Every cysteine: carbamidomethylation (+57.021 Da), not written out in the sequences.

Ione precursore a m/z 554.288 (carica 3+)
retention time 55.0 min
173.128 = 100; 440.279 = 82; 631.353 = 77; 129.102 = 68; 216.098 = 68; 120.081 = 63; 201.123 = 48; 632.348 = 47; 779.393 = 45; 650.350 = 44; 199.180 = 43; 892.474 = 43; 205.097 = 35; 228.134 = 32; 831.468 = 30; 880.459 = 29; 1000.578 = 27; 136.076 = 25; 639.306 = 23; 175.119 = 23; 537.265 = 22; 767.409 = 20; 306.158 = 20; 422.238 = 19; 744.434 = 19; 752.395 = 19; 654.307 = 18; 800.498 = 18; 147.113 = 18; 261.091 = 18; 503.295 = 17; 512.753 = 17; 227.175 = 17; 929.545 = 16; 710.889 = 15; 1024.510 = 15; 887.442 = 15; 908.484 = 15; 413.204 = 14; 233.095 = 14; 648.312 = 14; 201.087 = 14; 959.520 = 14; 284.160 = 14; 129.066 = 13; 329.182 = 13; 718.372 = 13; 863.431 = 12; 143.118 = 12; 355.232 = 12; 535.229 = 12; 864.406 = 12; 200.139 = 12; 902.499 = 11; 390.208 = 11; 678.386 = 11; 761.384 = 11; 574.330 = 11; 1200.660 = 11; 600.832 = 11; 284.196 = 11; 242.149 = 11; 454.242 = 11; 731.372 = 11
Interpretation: TVMEAEAEAEAIKIR
Estimated confidence: highly likely
Modified residues: none | Calculated mass: 1659.8502 Da | Bonds covered: 6 of 14 | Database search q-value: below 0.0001 | Source protein: Band 7 domain-containing protein (100122585, A0A7M7IVR6) | Organism: Nasonia vitripennis | Measured neutral mass: 1659.842 Da | Order not shown by the fragments: T1-V2, M3-E4, A5-E6, A9-I14
Peak annotations:
173.128 → a2
175.119 → y1
200.139 → y3-NH3^2
201.123 → b2
600.832 → y11^2
800.498 → y7
929.545 → y8
1000.578 → y9
1200.660 → y11
Likely interfering peptide: TNLEIDGFAK (2+, m/z 554.29): y1 147.113, b2 216.098, b3 329.182, y4 422.238, y5 537.265, y6 650.350, y7 779.393, y8 892.474

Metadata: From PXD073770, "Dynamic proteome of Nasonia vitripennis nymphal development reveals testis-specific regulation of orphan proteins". organism=Nasonia vitripennis. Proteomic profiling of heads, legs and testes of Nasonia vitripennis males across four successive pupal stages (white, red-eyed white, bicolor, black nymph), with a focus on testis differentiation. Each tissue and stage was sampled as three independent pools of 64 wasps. Proteolysis: trypsin. Instrument: Q Exactive HF.